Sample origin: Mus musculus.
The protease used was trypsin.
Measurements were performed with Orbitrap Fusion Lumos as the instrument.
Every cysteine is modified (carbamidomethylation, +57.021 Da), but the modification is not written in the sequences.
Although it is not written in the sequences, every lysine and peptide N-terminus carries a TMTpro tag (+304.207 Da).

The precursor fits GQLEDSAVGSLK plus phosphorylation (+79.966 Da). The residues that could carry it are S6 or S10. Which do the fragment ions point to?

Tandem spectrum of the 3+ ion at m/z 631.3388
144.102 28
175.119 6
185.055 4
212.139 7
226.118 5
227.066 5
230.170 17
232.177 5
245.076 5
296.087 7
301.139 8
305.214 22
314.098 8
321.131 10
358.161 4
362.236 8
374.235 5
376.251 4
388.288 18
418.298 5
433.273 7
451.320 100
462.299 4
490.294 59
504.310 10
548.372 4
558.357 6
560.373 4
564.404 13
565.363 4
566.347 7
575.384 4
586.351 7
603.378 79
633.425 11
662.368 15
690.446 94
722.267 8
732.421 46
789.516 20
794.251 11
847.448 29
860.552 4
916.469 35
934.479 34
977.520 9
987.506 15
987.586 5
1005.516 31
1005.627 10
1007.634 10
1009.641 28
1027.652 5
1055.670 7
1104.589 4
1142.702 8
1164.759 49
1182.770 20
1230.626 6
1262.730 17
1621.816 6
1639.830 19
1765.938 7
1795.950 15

The modification is located at S10, i.e. GQLEDSAVGS(ph)LK. Looking at b6 at 934.479, b7 at 1005.516 and b8 at 1104.589, the match is with S10, not with S6.

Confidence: 99%
Fragment ions:
y1: 451.320
y2: 564.404
b1: 362.236
b2: 490.294
b3: 603.378
b4: 732.421
b5: 847.448
b6: 934.479
b7: 1005.516
b8: 1104.589
y3-H3PO4: 633.425
y4-H3PO4: 690.446
y5-H3PO4: 789.516
y6-H3PO4: 860.552
b3-NH3: 586.351
b6-H2O: 916.469
b7-H2O: 987.506
b10-H3PO4: 1230.626
a2: 462.299
a3: 575.384
a7: 977.520
internal-ED-H2O: 227.066
internal-ED: 245.076
internal-LED: 358.161
whole tag: 305.214